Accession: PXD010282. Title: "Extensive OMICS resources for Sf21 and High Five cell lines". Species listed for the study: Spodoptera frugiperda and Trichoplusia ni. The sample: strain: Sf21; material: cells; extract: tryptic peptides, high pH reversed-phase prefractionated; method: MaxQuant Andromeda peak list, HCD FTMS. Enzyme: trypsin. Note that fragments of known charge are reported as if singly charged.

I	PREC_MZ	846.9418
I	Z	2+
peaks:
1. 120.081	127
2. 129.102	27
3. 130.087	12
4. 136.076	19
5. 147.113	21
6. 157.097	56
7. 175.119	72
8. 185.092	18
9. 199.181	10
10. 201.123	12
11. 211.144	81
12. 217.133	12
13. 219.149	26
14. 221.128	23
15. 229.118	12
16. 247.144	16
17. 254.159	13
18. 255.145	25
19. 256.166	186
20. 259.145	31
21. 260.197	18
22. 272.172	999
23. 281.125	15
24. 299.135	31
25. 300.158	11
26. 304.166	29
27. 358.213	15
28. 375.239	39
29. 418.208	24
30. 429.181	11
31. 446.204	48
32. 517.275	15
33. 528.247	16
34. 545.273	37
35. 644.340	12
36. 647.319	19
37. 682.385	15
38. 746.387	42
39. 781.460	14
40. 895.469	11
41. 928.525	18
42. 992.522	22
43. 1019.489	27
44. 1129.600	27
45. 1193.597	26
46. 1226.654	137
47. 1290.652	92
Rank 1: VGVFPSNFVVM[Oxidation]LDPR (0.99)
Chemical formula: C78H121N19O21S | Calculated monoisotopic mass: 1691.8705 Da | Error: -0.9 ppm | Cleavages seen: 9 of 14 | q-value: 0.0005 | Precursor neutral mass: 1691.869 Da | Stretches of unproven order: V1-G2, P5-N7, F8-V9, L12-D13
Peak identities: 120.081 imm F | 129.102 a(2) | 157.097 b(2) | 175.119 y(1) | 185.092 int PS | 201.123 int LD-CO | 219.149 int VF-CO | 229.118 int LD | 247.144 int VF | 255.145 y(2)-NH3 | 256.166 b(3) | 272.172 y(2) | 281.125 int PSN-H2O | 299.135 int PSN | 304.166 int GVF | 446.204 int FPSN | 545.273 y(9)-NH3 2+ | 644.340 int PSNFVV | 647.319 y(5) | 682.385 y(6)-CH4SO | 746.387 y(6) | 781.460 y(7)-CH4SO | 928.525 y(8)-CH4SO | 992.522 y(8) | 1129.600 y(10)-CH4SO | 1193.597 b(11) | 1226.654 y(11)-CH4SO | 1290.652 y(11)